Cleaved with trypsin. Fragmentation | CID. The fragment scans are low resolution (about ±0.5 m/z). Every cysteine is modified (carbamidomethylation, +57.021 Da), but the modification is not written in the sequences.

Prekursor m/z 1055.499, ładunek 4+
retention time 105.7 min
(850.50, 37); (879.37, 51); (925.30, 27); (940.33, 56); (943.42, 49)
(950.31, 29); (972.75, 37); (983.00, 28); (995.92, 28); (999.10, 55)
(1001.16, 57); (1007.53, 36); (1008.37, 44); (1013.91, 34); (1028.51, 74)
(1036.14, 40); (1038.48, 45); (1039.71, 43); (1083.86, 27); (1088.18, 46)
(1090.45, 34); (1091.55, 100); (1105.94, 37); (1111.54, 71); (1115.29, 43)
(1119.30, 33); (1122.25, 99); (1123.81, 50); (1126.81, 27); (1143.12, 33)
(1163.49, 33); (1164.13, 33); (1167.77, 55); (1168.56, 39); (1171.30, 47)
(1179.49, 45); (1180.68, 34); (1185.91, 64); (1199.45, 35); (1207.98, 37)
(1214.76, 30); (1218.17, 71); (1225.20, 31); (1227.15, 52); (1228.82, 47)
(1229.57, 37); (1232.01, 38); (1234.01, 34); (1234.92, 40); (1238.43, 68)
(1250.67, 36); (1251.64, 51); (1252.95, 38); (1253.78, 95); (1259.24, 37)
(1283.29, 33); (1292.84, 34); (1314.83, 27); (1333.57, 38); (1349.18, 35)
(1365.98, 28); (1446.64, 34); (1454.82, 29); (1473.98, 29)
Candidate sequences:
- MLGQTPTKEELDAIIEEVDEDGSGTIDFEEFLVM(ox)M(ox)VR (likely, 80%)
- M(ox)LGQTPTKEELDAIIEEVDEDGSGTIDFEEFLVM(ox)MVR (unlikely, 5%)
Measured neutral mass: 4217.967 Da
Peak identities (top candidate):
mz,ion
950.31,b17(2+)
1111.54,y19(2+)
1179.49,b21(2+)
1185.91,y9
1207.98,b22(2+)
1228.82,b11
1314.83,y10-H2O